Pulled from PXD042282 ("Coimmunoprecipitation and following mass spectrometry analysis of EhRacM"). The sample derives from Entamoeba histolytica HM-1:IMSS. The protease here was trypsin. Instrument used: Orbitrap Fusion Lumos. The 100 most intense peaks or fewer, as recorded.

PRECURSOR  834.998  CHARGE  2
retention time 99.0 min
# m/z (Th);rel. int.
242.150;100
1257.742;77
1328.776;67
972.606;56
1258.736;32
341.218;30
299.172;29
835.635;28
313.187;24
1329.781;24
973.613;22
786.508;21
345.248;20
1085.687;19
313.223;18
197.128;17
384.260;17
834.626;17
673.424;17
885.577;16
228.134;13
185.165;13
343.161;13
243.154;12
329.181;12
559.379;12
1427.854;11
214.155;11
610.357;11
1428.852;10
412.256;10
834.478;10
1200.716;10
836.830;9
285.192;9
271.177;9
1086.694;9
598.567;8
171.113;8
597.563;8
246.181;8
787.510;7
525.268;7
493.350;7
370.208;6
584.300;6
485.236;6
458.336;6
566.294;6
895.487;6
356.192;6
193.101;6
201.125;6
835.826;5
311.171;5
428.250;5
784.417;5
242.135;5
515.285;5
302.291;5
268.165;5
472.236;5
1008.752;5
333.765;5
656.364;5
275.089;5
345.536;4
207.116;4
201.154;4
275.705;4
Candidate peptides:
#1 GAIVAGDISVLNTIVVK (confidence 0.99)
Share of listed intensity explained: 70%; Bond coverage: 13 of 16; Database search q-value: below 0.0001; Residues whose order the peaks leave open: G1-I3, V16-K17
Peak labels: 171.113 internal VA, 201.125 internal IS, 214.155 a3, 228.134 internal LN, 242.150 b3, 243.154 b3 M+1, 246.181 y2, 311.171 internal LNT-H2O, 313.223 a4, 329.181 internal LNT, 341.218 b4, 343.161 internal VAGD, 345.248 y3, 384.260 a5, 412.256 b5, 428.250 internal VLNT, 458.336 y4, 559.379 y5, 566.294 b7-H2O, 584.300 b7, 673.424 y6, 784.417 b9, 786.508 y7, 787.510 y7 M+1, 885.577 y8, 972.606 y9, 973.613 y9 M+1, 1085.687 y10, 1086.694 y10 M+1, 1200.716 y11, 1257.742 y12, 1258.736 y12 M+1, 1328.776 y13, 1329.781 y13 M+1, 1427.854 y14, 1428.852 y14 M+1